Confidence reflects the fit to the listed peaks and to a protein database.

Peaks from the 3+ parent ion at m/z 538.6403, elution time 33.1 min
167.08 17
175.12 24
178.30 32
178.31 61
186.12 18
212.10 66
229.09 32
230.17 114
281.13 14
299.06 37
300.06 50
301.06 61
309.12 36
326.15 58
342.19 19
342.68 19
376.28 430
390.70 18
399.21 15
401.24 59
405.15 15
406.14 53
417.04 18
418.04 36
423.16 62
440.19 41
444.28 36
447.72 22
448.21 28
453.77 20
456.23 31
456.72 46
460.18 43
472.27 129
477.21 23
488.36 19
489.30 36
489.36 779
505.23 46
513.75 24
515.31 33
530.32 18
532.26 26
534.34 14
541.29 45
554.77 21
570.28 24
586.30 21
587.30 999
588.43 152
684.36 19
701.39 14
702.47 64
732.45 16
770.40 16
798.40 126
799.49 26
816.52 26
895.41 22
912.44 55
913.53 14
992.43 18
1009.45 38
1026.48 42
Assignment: [TMT6plex]-GNADPNNNVLK[TMT6plex] 99%
Theoretical neutral mass: 1612.8939 Da; Mass error: +3.2 ppm; Matched intensity: 74%; Backbone bonds with an ion: 9 of 10; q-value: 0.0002; Residues the ladder does not order: G1-N2
Fragment assignments:
167.08 17 ?
175.12 24 ?
178.30 32 ?
178.31 61 ?
186.12 18 ?
212.10 66 int. PN
229.09 32 int. NN
230.17 114 whole tag
281.13 14 ?
299.06 37 ?
300.06 50 ?
301.06 61 ?
309.12 36 ?
326.15 58 int. PNN
342.19 19 ?
342.68 19 ?
376.28 430 y1
390.70 18 ?
399.21 15 ?
401.24 59 b2
405.15 15 ?
406.14 53 ?
417.04 18 ?
418.04 36 ?
423.16 62 ?
440.19 41 int. PNNN
444.28 36 a3
447.72 22 ?
448.21 28 ?
453.77 20 ?
456.23 31 ?
456.72 46 ?
460.18 43 ?
472.27 129 b3
477.21 23 ?
488.36 19 ?
489.30 36 ?
489.36 779 y2
505.23 46 ?
513.75 24 ?
515.31 33 ?
530.32 18 ?
532.26 26 ?
534.34 14 ?
541.29 45 ?
554.77 21 ?
570.28 24 b4-NH3
586.30 21 ?
587.30 999 b4
588.43 152 y3
684.36 19 b5
701.39 14 ?
702.47 64 y4
732.45 16 ?
770.40 16 a6
798.40 126 b6
799.49 26 y5-NH3
816.52 26 y5
895.41 22 b7-NH3
912.44 55 b7
913.53 14 y6-NH3
992.43 18 ?
1009.45 38 b8-NH3
1026.48 42 b8

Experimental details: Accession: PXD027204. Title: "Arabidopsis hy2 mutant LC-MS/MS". The sample originates from Arabidopsis thaliana. The digest was prepared with trypsin. The spectra come from Orbitrap Fusion Lumos, and fragmentation was by HCD.